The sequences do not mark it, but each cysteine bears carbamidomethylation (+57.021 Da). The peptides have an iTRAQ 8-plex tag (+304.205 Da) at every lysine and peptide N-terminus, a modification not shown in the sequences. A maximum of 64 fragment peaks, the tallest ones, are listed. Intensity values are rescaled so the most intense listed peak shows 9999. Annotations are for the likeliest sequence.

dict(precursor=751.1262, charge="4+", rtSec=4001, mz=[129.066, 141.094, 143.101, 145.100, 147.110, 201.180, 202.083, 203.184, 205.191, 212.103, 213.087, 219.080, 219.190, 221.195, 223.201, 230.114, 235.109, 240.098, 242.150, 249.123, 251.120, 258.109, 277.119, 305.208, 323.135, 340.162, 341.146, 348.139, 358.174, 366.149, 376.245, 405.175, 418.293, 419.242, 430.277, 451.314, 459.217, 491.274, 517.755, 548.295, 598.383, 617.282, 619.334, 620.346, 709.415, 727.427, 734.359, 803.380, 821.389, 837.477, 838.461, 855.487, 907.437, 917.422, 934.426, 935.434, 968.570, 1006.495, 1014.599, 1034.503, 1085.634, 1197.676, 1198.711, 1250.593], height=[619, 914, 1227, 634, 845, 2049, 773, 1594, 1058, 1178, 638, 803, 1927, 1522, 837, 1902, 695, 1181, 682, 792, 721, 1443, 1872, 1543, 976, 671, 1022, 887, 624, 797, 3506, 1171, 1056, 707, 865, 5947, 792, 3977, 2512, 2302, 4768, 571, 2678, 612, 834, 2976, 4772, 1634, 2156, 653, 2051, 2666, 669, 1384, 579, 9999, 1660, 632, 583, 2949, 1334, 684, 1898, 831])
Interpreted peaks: 451.31 [y1+]; 598.38 [y2+]; 727.43 [y3+]; 855.49 [y4+]; 968.57 [y5+]; 1197.68 [y7+]; 376.25 [b1+]; 491.27 [b2+]; 548.30 [b3+]; 619.33 [b4+]; 734.36 [b5+]; 821.39 [b6+]; 935.43 [b7+]; 1034.50 [b8+]; 709.42 [y3-H2O+]; 837.48 [y4-H2O+]; 838.46 [y4-NH3+]; 419.24 [y4-H2O++]; 803.38 [b6-H2O+]; 917.42 [b7-H2O+]; 1250.59 [b10-H2O+]; 907.44 [a7+]; 129.07 [GA internal]; 202.08 [SN internal]; 212.10 [QT-H2O internal]; 219.08 [SM internal]; 230.11 [QT internal]; 235.11 [FS internal]; 240.10 [EQ-H2O internal]; 242.15 [QI internal]; 249.12 [FE-CO internal]; 258.11 [EQ internal]; 277.12 [FE internal]; 340.16 [QTQ-H2O internal]; 348.14 [FSM-H2O internal]; 358.17 [QTQ internal]; 366.15 [FSM internal]; 405.18 [FEQ internal]
Candidate sequences:
- ADGAN(deam)SNVFSMFEQTQIQEFK picked at isotope +1 | fairly high
Formula: C118[13C]14H202N32[15N]2O43S
Calculated monoisotopic mass: 2999.4796 Da
Bonds covered: 14 of 20
Protein match: MYL2 (MYL2, Q8MHY0)
Residues: 10-30
Precursor neutral mass: 3000.476 Da (M+1 peak)

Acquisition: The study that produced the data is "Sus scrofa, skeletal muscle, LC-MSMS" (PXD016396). The sample was sourced from Sus scrofa domesticus. Sample details: run type: fraction series; strain: Duroc x Landrace x Large White crossbred; material: longissimus dorsi skeletal muscle; multiplexed diets: control (1.31% lysine), lysine deficiency (0.83% lysine), lysine rescue, pooled reference; fraction: 14. For digestion, trypsin was used. The peptide ions were fragmented by HCD; the mass spectrometer was Orbitrap Fusion.